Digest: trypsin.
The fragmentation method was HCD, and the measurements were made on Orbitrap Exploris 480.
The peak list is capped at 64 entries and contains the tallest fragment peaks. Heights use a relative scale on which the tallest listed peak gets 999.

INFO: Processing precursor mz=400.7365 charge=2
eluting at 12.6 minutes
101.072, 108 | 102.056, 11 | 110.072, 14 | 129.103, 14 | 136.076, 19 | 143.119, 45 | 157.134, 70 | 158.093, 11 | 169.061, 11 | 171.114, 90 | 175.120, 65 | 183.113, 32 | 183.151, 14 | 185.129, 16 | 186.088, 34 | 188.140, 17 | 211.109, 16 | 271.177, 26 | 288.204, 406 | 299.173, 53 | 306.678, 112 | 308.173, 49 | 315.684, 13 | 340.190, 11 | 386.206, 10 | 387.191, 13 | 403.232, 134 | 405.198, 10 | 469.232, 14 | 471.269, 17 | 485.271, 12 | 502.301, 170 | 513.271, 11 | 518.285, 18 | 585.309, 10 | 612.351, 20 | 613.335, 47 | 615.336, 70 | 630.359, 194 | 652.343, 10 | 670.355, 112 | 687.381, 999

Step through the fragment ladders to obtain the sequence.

Precursor: m/z 400.7365; charge: 2+; neutral mass: 799.458 Da.

The y-ion series, read from the C-terminus, with a start of 19.018 (water plus a proton):
y1 175.120: +156.102 = R
y2 288.204: +113.084 = L/I
y3 403.232: +115.028 = D
y4 502.301: +99.069 = V
y5 630.359: +128.058 = Q
y6 687.381: +57.022 = G
From the final y ion to the whole peptide (MH+): 113.08 = L/I

The b ladder begins at 1.007 (a proton) and is read from the N-terminus:
b2 171.114: +170.107 = possibly A + V, or G + L/I (order not shown)
b3 299.173: +128.059 = Q
b5 513.271: +214.098 = possibly D + V (order not shown)
Interval from the last b ion to the full peptide (MH+ less H2O): 269.18 = possibly L/I + R (order not shown)

The assignment is IGQVDLR, and calculation gives its mass as 799.455 Da. The masses do not tell L from I, so that choice is not read from the ladders.

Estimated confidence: 99%
Ions assigned: y(1)+ at 175.12, y(2)+ at 288.20, y(3)+ at 403.23, y(4)+ at 502.30, y(5)+ at 630.36, y(5)++ at 315.68, y(6)+ at 687.38, b(2)+ at 171.11, b(3)+ at 299.17, b(5)+ at 513.27, y(1)-NH3+ at 158.09, y(3)-NH3+ at 386.21, y(4)-NH3+ at 485.27, y(5)-H2O+ at 612.35, y(5)-NH3+ at 613.34, y(5)-H2O++ at 306.68, y(6)-NH3+ at 670.36, a(2)+ at 143.12, a(3)+ at 271.18, int GQ at 186.09, imm Q at 101.07